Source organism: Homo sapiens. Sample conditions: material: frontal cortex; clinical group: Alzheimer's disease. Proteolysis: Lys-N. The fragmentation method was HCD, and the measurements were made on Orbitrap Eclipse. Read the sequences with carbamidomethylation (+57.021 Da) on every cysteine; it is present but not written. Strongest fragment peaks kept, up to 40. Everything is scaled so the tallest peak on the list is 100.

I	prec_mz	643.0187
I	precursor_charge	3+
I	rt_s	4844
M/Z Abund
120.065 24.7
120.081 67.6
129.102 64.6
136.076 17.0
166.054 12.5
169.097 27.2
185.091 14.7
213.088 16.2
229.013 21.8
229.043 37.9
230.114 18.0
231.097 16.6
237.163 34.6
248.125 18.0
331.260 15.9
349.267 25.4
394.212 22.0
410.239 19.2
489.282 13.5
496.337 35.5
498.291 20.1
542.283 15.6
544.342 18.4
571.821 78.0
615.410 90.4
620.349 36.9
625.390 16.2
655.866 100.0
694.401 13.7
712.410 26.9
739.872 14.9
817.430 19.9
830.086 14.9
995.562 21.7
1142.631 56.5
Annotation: 655.866 (b12++) | 571.821 (b10++) | 120.081 (imm F) | 1142.631 (b10) | 620.349 (b11++) | 169.097 (int. PA) | 712.410 (b13++) | 120.065 (y1) | 995.562 (b9) | 498.291 (b9++) | 410.239 (int. PALQ) | 248.125 (y2) | 230.114 (y2-H2O) | 231.097 (y2-NH3) | 489.282 (b9-H2O++)
Call: KPALLHSTFFPALQGAQT, 90%
Molecular formula: C90H139N23O24 | Calculated mass: 1926.0363 Da | Bonds covered: 7 of 17 | Protein's organism: Homo sapiens